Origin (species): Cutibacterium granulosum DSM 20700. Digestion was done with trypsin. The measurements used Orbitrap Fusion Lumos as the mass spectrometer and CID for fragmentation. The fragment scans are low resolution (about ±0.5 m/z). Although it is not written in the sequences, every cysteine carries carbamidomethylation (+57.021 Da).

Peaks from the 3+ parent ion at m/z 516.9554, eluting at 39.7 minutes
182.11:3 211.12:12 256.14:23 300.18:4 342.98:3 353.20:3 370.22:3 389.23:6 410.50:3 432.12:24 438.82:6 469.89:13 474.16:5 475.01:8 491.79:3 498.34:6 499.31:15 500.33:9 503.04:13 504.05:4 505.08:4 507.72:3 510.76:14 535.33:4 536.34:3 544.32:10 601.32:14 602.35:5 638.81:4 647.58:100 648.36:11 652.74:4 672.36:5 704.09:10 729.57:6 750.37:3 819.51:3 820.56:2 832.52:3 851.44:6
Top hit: AALPTLTQLHEAGAR (highly likely)
PTMs: none | Calculated monoisotopic mass: 1547.8420 Da | Explained intensity: 51% | Bonds covered: 5 of 14 | From protein: Phosphoglycerate kinase (pgk, U1F9C7) | Protein positions: 38-52 | Precursor neutral mass: 1547.844 Da | Stretches of unproven order: T5-L6, T7-H10, E11-R15
Fragment assignments:
  256.14 b3
  353.20 b4
  432.12 y12 3+ or y8-H2O 2+
  469.89 y13 3+
  491.79 y9 2+
  503.04 y5
  504.05 y5 isotope
  647.58 y12 2+
  704.09 y13 2+